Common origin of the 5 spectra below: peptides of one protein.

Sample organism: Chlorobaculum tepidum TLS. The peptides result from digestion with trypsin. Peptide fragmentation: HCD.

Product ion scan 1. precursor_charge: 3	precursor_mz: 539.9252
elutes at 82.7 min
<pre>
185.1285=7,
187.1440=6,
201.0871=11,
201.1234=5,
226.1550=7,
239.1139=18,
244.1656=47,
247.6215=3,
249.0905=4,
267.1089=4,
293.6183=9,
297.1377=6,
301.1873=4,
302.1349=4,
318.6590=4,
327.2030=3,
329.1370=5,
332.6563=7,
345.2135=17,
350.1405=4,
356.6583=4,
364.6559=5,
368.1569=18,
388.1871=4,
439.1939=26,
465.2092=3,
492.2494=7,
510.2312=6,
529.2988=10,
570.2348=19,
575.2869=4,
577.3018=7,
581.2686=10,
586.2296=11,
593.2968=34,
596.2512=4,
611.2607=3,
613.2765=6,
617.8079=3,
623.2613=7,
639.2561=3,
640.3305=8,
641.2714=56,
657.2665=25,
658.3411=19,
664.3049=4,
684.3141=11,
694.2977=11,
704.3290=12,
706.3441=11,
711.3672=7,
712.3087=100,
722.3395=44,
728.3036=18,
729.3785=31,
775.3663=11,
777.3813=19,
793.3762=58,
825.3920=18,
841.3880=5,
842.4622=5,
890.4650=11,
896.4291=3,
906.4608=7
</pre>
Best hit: THEAMAALAETM[Oxidation]TPK
Conf.: firm, 99%
Fragment matches:
internal AL: 185.1285
internal EA: 201.0871
y2-H2O+: 226.1550
b2+: 239.1139
y2+: 244.1656
internal TM[Oxidation]: 249.0905
internal HE: 267.1089
internal AET: 302.1349
y3-H2O+: 327.2030
y3+: 345.2135
internal TM[Oxidation]T: 350.1405
b7++: 356.6583
b3+: 368.1569
y7-H2O++: 388.1871
b4+: 439.1939
y4+: 492.2494
y5-CH4SO+: 529.2988
b5+: 570.2348
y5-H2O+: 575.2869
y5+: 593.2968
a6+: 613.2765
b6-H2O+: 623.2613
b6+: 641.2714
y6-CH4SO+: 658.3411
a7+: 684.3141
b7-H2O+: 694.2977
y6-H2O+: 704.3290
b7+: 712.3087
y6+: 722.3395
y7-CH4SO+: 729.3785
y7-H2O+: 775.3663
y7+: 793.3762
b8+: 825.3920
y8-CH4SO+: 842.4622
b9+: 896.4291
y8+: 906.4608

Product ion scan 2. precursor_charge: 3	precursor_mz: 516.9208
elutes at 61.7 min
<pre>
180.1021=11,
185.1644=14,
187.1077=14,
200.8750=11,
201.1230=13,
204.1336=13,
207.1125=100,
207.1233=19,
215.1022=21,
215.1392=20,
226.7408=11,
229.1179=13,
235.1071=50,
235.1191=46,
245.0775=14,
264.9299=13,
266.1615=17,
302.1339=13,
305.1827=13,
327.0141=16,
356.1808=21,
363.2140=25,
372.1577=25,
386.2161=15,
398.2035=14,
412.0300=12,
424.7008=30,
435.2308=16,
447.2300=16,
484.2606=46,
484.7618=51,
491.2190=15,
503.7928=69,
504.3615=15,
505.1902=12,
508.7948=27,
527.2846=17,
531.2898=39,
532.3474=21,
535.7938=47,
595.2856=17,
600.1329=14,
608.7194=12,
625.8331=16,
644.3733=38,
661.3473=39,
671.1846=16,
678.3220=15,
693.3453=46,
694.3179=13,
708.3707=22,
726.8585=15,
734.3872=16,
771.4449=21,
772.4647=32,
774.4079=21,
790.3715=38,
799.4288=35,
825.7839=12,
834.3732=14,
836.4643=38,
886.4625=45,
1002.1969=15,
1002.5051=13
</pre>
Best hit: YAEDPHKLTTAM[Oxidation]R
Conf.: firm, 99%
Fragment matches:
a2+: 207.1125
b2+: 235.1071
internal PHK: 363.2140
y9-CH4SO++: 503.7928
y5-CH4SO+: 531.2898
y9++: 535.7938
y5+: 595.2856
y6-CH4SO+: 644.3733
y12-CH4SO++: 661.3473
y12++: 693.3453
y6+: 708.3707
y7-CH4SO+: 772.4647
y7+: 836.4643

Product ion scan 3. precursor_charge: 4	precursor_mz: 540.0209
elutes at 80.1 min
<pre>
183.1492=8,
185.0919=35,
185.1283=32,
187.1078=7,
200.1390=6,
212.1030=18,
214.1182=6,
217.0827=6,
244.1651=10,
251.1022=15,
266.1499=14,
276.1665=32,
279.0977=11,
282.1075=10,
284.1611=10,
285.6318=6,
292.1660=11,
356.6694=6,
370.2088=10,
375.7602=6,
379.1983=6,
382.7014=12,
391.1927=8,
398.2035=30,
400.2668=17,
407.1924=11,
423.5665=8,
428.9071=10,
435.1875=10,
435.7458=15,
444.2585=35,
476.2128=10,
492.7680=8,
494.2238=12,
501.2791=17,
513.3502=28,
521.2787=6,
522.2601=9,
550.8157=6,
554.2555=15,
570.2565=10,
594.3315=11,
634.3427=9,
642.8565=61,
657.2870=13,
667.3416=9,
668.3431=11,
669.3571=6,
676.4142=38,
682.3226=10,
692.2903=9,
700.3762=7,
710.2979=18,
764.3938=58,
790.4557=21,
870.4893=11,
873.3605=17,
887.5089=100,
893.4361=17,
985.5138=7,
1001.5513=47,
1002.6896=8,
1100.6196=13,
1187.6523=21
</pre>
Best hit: YKDYSTDPSVNPNYIRPK
Conf.: firm, 99%
Fragment matches:
internal PS: 185.0919
internal SV: 187.1078
internal NP: 212.1030
internal VN: 214.1182
internal TD: 217.0827
y2+: 244.1651
internal YS: 251.1022
internal PSV-H2O: 266.1499
internal DY: 279.0977
internal PSV: 284.1611
b4++: 285.6318
b2+: 292.1660
a3+: 379.1983
internal PSVN: 398.2035
y3+: 400.2668
b3+: 407.1924
y11+++: 428.9071
y7-NH3++: 435.7458
y7++: 444.2585
y8-NH3++: 492.7680
internal KDYS: 494.2238
y8++: 501.2791
y4+: 513.3502
y9++: 550.8157
b4+: 570.2565
y10++: 594.3315
y11-NH3++: 634.3427
y11++: 642.8565
b5+: 657.2870
y5+: 676.4142
y12++: 700.3762
y6+: 790.4557
y7-NH3+: 870.4893
b7+: 873.3605
y7+: 887.5089
y8+: 1001.5513
y9+: 1100.6196
y10+: 1187.6523

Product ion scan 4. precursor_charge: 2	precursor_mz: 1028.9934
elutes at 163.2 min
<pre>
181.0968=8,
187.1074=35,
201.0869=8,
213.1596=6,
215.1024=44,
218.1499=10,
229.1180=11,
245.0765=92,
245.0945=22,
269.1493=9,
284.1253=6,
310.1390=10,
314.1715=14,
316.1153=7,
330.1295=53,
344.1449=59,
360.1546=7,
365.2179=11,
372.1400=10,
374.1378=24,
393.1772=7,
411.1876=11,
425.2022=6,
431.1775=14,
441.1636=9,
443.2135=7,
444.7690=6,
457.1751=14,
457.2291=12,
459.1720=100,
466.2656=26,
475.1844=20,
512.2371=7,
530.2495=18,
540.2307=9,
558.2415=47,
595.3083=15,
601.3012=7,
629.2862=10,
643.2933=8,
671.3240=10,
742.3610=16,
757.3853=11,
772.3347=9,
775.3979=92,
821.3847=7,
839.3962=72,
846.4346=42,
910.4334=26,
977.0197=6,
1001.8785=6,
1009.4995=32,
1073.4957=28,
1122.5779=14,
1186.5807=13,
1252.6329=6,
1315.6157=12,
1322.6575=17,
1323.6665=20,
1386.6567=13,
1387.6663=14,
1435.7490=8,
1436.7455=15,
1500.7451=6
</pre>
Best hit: DVDEVIAEIYAPM[Oxidation]ETFAK
Conf.: firm, 99%
Fragment matches:
a2+: 187.1074
internal AE: 201.0869
internal VI: 213.1596
b2+: 215.1024
y2+: 218.1499
internal EV: 229.1180
internal DE: 245.0765
internal PM[Oxidation]: 245.0945
internal IAE: 314.1715
b3+: 330.1295
internal VDE: 344.1449
y3+: 365.2179
internal PM[Oxidation]E: 374.1378
a4+: 431.1775
b4-H2O+: 441.1636
internal VDEV: 443.2135
internal DEVI: 457.2291
b4+: 459.1720
y4+: 466.2656
internal PM[Oxidation]ET: 475.1844
b5-H2O+: 540.2307
b5+: 558.2415
y5+: 595.3083
b6+: 671.3240
b7+: 742.3610
y7-CH4SO+: 775.3979
y7-H2O+: 821.3847
y7+: 839.3962
y8-CH4SO+: 846.4346
y8+: 910.4334
y9-CH4SO+: 1009.4995
y9+: 1073.4957
y10-CH4SO+: 1122.5779
y10+: 1186.5807
y12-CH4SO+: 1322.6575
y12-CH4SO+ isotope: 1323.6665
y12+: 1386.6567
y12+ isotope: 1387.6663
y13-CH4SO+: 1435.7490

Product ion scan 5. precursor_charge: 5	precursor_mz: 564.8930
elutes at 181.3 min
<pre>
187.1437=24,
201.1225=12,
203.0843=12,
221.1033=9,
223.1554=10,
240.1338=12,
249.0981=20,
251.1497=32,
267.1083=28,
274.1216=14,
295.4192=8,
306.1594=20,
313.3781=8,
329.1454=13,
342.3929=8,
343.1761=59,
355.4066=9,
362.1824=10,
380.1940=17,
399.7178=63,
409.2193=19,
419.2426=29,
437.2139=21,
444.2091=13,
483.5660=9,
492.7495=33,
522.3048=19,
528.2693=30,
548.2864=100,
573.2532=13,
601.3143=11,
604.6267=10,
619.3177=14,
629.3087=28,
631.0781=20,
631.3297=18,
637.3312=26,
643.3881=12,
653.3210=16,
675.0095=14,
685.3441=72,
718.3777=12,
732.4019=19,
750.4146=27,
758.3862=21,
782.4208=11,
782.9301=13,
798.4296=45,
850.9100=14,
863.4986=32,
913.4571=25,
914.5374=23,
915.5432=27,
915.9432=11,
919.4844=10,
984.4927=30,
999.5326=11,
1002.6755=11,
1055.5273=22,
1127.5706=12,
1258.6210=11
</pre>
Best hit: GLEHLSLLKEDAEKMAAADLHELMR
Conf.: firm, 99%
Fragment matches:
internal LS: 201.1225
internal MA: 203.0843
internal HL-CO: 223.1554
internal EH-H2O: 249.0981
internal HL: 251.1497
internal EH: 267.1083
internal MAA: 274.1216
y2+: 306.1594
internal AAAD: 329.1454
y5++: 343.1761
internal LEH-H2O: 362.1824
internal LEH: 380.1940
y6++: 399.7178
a4+: 409.2193
y3+: 419.2426
b4+: 437.2139
internal KEDA: 444.2091
y8++: 492.7495
y9++: 528.2693
y4+: 548.2864
b6-H2O+: 619.3177
y11++: 629.3087
b6+: 637.3312
y17+++: 653.3210
b19+++: 675.0095
y5+: 685.3441
b13++: 718.3777
b7-H2O+: 732.4019
b7+: 750.4146
b21+++: 758.3862
b14++: 782.4208
y6+: 798.4296
y15++: 850.9100
b8+: 863.4986
y7+: 913.4571
y8+: 984.4927
y9+: 1055.5273
y20-NH3++: 1127.5706

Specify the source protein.
Adenylylsulfate reductase, alpha subunit (apsA, Q8KE27).

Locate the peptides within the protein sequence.
YAEDPHKLTTAMR (323-335), THEAMAALAETMTPK (354-368), DVDEVIAEIYAPMETFAK (497-514), YKDYSTDPSVNPNYIRPK (515-532), GLEHLSLLKEDAEKMAAADLHELMR (563-587).

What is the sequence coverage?
14% of the protein: 89 of 658 residues.